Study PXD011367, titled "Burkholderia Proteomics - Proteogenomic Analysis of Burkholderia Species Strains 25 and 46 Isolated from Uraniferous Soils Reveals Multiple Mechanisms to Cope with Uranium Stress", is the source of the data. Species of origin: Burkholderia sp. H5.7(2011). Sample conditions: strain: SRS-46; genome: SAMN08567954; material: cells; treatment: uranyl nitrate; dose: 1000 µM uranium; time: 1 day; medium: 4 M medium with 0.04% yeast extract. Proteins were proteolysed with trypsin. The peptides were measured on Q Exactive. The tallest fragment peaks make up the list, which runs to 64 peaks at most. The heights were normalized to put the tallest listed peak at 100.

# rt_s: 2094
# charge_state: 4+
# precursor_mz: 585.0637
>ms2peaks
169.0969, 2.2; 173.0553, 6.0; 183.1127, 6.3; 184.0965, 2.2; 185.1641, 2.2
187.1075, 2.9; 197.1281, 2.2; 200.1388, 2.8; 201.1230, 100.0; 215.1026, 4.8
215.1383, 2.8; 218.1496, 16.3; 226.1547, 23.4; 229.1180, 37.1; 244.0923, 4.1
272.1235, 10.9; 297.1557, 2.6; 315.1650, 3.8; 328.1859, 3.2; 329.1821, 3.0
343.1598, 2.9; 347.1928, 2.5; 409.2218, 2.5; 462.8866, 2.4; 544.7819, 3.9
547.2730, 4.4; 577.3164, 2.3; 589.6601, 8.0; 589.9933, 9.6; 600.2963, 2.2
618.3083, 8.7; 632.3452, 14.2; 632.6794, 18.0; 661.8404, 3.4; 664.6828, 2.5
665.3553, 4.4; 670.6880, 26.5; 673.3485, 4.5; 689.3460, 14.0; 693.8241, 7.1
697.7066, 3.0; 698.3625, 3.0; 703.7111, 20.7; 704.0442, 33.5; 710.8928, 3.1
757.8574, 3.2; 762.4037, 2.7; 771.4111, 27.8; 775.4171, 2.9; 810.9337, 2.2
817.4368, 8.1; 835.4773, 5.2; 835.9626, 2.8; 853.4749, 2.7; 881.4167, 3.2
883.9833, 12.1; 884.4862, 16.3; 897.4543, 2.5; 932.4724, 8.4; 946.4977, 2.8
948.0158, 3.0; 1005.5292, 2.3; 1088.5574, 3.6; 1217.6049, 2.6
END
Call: DLVDGAPKPVKEGVDKAAAEEAK
Conf.: 99%
Other candidates: none
PTMs: none
Elemental formula: C101H169N27O36
Calculated monoisotopic mass: 2336.2224 Da
Error: +1.4 ppm
Share of listed intensity explained: 87%
Bond coverage: 15 of 22
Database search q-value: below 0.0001
Precursor neutral mass: 2336.226 Da
Annotation: a2 201.12, b2 229.12, y21 3+ iso1 704.04, y15 2+ 771.41, y20 3+ 670.69, int. PK 226.15, y21 3+ 703.71, y19 3+ iso1 632.68, y2 218.15, y17 2+ iso1 884.49, y19 3+ 632.35, y7 689.35, y17 2+ 883.98, int. VDG 272.12, y17 3+ iso1 589.99, y6 618.31, y9 932.47, y8 817.44, y17 3+ 589.66, int. DG 173.06, int. VD 215.10, y13 2+ 673.35, y5 547.27, int. DGA 244.09, y11 2+ 544.78, int. KEG 315.17, y11 1088.56, b3 328.19, y19 2+ 948.02, y3-H2O 329.18, int. VD-CO 187.11, int. VDGA 343.16, y2-H2O 200.14, y15-H2O 2+ 762.40, int. KEG-H2O 297.16, y12 1217.60, y3 347.19, y8 2+ 409.22, y20 2+ 1005.53, y6-H2O 600.30, int. AP 169.10, int. PV 197.13